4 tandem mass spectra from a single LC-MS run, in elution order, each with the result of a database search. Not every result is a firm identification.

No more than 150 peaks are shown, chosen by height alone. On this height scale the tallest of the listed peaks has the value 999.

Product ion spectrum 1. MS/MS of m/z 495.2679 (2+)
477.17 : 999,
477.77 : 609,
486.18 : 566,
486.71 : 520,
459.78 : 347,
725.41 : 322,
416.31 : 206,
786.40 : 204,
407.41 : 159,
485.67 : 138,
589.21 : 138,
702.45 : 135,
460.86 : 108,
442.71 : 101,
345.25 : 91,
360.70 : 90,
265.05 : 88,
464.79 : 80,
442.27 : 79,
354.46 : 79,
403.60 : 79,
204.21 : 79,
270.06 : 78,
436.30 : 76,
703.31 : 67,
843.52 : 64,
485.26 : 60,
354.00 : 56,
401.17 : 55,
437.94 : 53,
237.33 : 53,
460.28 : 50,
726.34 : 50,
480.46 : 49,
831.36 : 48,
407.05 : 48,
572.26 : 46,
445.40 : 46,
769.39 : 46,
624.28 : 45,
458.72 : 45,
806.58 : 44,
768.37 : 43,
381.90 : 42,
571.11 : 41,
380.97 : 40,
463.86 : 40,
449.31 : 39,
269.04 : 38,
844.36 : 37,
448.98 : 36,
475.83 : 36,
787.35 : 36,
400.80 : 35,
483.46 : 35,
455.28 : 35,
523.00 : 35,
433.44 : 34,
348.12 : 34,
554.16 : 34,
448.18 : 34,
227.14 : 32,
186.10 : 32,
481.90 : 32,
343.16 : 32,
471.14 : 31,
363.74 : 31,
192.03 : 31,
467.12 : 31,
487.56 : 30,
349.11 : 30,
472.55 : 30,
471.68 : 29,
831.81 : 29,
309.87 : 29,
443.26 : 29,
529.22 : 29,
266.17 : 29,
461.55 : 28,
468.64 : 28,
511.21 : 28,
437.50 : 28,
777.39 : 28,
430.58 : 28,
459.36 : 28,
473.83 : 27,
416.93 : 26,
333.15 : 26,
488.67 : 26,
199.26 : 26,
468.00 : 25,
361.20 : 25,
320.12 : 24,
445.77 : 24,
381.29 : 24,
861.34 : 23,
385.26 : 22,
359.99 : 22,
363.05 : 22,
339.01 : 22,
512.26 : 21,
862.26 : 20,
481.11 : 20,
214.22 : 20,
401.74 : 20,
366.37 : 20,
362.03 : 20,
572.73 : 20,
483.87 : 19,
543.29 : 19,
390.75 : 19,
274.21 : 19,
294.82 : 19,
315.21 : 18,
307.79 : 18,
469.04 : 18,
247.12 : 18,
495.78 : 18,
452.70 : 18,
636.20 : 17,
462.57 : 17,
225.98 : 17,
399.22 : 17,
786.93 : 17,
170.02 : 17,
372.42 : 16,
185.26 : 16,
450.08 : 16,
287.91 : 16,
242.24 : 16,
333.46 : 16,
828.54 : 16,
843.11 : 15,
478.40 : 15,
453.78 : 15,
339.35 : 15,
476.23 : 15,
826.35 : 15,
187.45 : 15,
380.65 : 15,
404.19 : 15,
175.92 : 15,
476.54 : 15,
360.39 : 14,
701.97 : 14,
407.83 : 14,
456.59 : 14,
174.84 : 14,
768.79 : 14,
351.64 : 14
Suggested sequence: ASELQKEGK, secure, 99%
Calculated mass: 988.5189 Da | Precursor mass error: +2.3 ppm | Share of listed intensity explained: 26% | Observed mass: 988.521 Da
Assigned peaks: parent-H2O++ at 486.18, y8++ at 459.78, y7++ at 416.31, b7 at 786.40, y7-H2O++ at 407.41, y5 at 589.21, y6 at 702.45, y2 at 204.21, b3-H2O at 270.06, y6 M+1 at 703.31, b8 at 843.52, b4 at 401.17, b7-NH3 at 769.39, b7-H2O at 768.37, b8 M+1 at 844.36, b5 at 529.22, b5-H2O at 511.21, y3 at 333.15

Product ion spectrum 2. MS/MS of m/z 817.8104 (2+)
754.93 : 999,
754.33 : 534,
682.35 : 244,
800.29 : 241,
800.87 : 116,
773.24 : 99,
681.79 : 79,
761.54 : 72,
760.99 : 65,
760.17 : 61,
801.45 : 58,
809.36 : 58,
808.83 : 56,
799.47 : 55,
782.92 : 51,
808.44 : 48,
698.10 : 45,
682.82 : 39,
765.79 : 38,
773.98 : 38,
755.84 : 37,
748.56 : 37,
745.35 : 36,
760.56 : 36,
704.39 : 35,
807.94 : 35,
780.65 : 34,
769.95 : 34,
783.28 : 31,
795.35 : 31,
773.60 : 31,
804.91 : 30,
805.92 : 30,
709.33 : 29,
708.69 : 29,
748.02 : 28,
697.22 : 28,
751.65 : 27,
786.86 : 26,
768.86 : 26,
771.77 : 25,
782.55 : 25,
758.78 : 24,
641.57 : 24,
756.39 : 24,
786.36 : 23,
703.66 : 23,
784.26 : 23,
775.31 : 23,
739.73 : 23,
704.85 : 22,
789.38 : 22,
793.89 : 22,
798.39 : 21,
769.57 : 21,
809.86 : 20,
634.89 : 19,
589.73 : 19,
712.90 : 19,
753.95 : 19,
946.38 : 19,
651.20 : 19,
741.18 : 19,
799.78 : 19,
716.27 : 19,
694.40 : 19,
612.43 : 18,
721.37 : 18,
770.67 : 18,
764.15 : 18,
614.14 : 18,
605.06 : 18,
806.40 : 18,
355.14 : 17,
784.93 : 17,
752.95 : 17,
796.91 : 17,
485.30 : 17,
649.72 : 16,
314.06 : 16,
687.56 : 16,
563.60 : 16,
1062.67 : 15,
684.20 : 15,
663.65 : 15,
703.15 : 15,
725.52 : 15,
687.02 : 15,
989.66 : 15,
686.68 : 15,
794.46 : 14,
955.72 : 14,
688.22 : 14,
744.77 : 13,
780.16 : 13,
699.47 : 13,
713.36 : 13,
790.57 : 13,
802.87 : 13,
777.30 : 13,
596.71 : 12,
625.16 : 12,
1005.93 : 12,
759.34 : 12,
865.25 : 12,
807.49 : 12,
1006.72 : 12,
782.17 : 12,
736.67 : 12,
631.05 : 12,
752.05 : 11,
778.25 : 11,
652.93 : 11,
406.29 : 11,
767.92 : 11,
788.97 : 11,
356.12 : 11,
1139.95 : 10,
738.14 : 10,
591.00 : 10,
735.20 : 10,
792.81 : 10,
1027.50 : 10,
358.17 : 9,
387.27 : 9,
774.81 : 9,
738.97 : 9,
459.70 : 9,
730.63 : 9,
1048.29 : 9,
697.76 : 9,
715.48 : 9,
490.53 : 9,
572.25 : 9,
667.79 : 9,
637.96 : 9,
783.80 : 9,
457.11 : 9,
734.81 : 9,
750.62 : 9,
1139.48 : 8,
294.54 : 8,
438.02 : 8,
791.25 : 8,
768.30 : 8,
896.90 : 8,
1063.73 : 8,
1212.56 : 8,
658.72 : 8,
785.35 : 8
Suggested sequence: none found
Observed mass: 1633.606 Da

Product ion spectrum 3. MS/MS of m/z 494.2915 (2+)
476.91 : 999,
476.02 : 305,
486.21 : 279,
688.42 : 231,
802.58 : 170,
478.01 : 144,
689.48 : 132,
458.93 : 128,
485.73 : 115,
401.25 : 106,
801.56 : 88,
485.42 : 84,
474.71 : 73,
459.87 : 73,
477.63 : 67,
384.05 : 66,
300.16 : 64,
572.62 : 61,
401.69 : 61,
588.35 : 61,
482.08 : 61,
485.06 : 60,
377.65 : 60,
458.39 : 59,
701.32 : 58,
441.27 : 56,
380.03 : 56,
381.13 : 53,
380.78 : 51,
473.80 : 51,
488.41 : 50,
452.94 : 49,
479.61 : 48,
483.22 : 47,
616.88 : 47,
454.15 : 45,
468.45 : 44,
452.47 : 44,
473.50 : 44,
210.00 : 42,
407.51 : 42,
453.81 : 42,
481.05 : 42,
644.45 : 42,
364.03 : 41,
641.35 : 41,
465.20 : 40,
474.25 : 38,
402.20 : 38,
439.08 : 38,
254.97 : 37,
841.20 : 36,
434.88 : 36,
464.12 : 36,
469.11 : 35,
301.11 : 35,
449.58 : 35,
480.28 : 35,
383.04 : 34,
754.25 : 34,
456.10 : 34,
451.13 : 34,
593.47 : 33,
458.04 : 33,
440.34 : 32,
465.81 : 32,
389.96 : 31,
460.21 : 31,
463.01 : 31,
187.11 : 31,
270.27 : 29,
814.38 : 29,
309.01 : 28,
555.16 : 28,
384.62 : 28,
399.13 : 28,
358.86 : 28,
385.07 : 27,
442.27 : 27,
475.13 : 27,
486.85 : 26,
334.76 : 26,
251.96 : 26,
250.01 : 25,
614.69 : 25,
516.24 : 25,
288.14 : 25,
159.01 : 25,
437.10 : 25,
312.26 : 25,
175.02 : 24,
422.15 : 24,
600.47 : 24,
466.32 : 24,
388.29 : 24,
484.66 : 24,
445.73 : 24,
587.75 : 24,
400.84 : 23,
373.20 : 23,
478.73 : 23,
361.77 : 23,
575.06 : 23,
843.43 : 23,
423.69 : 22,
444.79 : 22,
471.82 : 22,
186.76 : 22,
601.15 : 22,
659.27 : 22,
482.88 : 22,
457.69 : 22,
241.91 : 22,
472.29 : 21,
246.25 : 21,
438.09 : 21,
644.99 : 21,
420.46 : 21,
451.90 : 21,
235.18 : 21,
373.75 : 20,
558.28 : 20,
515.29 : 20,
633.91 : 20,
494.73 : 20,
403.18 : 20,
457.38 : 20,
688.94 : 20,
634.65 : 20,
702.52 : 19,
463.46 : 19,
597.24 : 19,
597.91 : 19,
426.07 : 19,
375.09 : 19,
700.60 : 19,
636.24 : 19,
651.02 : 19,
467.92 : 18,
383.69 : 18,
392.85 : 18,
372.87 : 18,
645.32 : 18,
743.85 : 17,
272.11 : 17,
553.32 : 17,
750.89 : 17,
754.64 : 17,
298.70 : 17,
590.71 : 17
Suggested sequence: unassigned
Observed mass: 986.568 Da

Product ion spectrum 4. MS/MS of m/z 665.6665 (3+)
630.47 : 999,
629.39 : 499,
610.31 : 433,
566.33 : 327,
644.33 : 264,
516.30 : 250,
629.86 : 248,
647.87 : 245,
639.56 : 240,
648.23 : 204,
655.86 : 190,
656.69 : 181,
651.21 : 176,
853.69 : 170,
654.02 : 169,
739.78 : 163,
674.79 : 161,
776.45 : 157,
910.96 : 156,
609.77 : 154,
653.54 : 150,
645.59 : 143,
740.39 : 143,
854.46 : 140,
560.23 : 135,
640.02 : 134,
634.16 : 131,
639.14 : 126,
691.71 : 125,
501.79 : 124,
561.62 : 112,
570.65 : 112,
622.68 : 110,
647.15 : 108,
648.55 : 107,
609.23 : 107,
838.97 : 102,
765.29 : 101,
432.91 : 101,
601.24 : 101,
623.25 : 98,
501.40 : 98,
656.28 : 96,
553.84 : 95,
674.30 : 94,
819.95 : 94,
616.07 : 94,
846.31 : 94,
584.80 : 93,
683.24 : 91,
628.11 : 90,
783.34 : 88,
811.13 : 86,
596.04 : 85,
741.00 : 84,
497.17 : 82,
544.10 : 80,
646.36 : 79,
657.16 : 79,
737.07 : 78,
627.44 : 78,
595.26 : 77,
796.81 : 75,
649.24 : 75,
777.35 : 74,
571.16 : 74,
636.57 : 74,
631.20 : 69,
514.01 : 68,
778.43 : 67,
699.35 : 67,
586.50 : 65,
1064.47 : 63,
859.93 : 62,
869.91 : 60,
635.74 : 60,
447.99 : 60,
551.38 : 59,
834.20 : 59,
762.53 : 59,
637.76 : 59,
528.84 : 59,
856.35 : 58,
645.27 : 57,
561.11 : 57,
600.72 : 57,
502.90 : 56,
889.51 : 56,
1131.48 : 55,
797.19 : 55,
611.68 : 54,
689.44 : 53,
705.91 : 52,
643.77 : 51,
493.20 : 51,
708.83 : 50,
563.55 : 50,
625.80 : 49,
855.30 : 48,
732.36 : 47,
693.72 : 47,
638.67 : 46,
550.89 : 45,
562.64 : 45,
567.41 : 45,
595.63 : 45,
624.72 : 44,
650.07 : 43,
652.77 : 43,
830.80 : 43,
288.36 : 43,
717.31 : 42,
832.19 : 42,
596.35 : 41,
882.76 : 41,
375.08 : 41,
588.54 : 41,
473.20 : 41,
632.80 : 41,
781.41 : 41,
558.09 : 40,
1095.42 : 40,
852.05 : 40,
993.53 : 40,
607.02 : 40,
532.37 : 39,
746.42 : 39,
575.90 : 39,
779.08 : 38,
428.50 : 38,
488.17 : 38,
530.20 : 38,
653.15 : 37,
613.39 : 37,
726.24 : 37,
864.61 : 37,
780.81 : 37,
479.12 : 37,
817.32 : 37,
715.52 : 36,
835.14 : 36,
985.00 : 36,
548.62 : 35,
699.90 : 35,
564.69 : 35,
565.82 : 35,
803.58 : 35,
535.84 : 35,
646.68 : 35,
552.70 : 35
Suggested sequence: unknown
Observed mass: 1993.978 Da

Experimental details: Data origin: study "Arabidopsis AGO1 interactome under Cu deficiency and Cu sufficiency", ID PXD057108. Material from Arabidopsis thaliana was analysed. Sample details: strain: Col-0; material: seedlings; time: 12 days growth; extract: Strep-Tactin affinity purification of TST-AGO1 complexes. The digestion used trypsin. These are CID spectra acquired on Orbitrap Fusion. Fragment tolerance: 0.5 m/z.